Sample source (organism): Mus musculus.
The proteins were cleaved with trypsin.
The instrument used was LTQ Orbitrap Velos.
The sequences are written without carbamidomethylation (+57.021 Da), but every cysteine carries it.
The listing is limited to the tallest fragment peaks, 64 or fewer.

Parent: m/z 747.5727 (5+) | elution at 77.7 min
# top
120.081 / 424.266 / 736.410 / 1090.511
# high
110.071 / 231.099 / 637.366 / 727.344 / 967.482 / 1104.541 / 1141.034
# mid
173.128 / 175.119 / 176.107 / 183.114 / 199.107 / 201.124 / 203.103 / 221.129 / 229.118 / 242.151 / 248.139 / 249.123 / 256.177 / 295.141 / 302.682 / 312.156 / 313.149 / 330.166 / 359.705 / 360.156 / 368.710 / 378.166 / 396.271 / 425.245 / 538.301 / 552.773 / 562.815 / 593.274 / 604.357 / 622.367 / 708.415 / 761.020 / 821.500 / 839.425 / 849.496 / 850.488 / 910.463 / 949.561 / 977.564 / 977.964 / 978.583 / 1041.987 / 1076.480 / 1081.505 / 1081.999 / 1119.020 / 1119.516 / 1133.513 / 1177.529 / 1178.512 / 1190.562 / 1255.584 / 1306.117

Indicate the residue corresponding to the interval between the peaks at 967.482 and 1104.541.
Delta = 137.059; match: histidine (H) (residue mass 137.059).

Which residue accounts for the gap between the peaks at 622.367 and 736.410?
Delta = 114.043; match: asparagine (N) (residue mass 114.043).

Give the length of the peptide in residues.
Residues: 33.

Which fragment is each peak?
y1 +R = 175.119, y4 +SLY = 538.301, y5 +V = 637.366, y7 +SD = 839.425, y8 +A = 910.463, y9 +G = 967.482, y10 +H = 1104.541, y10++ = 552.773, y18++ = 1041.987, y19++ +P = 1090.511, y19+++ = 727.344, y20++ +T = 1141.034, y20+++ = 761.020, y21++ +V = 1190.562, b2 +RV = 256.177, b4 +PA = 424.266, b6 +PT = 622.367, b7 +N = 736.410, b7++ = 368.710, b8 +L = 849.496, b8++ = 425.245, b9 +Q = 977.564, b10++ +F = 562.815, y19-H2O++ = 1081.505, y19-NH3++ = 1081.999, b2-NH3++ = 120.081, b6-H2O = 604.357, b6-H2O++ = 302.682, b7-H2O++ = 359.705, a4 = 396.271, a7 = 708.415, a8 = 821.500, a9 = 949.561, int. VT-CO = 173.128, int. VT-H2O = 183.114, int. PT = 199.107, int. VT = 201.124, int. TE-CO = 203.103, int. FT-CO = 221.129, int. EV = 229.118, int. TE = 231.099, int. LQ = 242.151, int. FT = 249.123, int. PTN-H2O = 295.141, int. TEV-H2O = 312.156, int. PTN = 313.149, int. TEV = 330.166, int. FTE-H2O = 360.156, int. FTE = 378.166, imm(H) = 110.071

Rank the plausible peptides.
RVPAPTNLQFTEVTPESFRGTWDHGASDVSLYR
Confidence: almost certain, 99%
Lower-ranked matches: none